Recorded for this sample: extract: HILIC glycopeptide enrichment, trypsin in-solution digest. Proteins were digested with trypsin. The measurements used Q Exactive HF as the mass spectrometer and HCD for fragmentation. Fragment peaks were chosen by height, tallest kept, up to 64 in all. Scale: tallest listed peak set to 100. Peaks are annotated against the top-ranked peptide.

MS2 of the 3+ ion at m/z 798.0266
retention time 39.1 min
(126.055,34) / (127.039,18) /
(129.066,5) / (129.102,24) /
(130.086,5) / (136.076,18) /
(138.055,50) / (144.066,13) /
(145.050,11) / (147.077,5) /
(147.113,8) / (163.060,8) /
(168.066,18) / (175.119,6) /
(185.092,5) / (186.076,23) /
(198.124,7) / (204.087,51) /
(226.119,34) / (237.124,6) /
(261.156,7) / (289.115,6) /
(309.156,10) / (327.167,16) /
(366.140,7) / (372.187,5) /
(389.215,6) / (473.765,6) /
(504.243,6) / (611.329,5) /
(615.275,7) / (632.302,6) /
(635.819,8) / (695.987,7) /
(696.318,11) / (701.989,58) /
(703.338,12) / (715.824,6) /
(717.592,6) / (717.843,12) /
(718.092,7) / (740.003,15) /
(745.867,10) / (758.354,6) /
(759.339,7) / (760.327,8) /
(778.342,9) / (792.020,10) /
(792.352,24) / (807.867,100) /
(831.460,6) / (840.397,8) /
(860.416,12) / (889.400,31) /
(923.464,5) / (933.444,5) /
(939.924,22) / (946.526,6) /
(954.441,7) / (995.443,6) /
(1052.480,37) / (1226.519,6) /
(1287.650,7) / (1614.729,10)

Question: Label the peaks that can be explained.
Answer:
- y1-H2O, 129.102
- y1-NH3, 130.086
- immonium Y, 136.076
- a2, 147.077
- y1, 147.113
- internal PS, 185.092
- internal PQ-CO, 198.124
- internal PQ, 226.119
- y2, 261.156
- b3, 289.115
- internal PQT-H2O, 309.156
- internal PQT, 327.167
- y3-NH3, 372.187
- y3, 389.215
- y4, 504.243
- b6, 615.275
- y5, 632.302
- y18³⁺, 701.989
- y6, 703.338
- y12²⁺, 715.824
- y19³⁺, 740.003
- y13²⁺, 759.339
- b7-H2O, 760.327
- b7, 778.342
- prec-H2O³⁺, 792.020
- prec-NH3³⁺, 792.352
- y14²⁺, 807.867
- y7, 840.397
- y15²⁺, 889.400
- y16²⁺, 939.924
- y8, 954.441
- y17-NH3²⁺, 995.443
- y18²⁺, 1052.480
- y14, 1614.729

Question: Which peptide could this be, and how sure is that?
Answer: SSNPQTYPSGYQQNHAQDQNK (99%)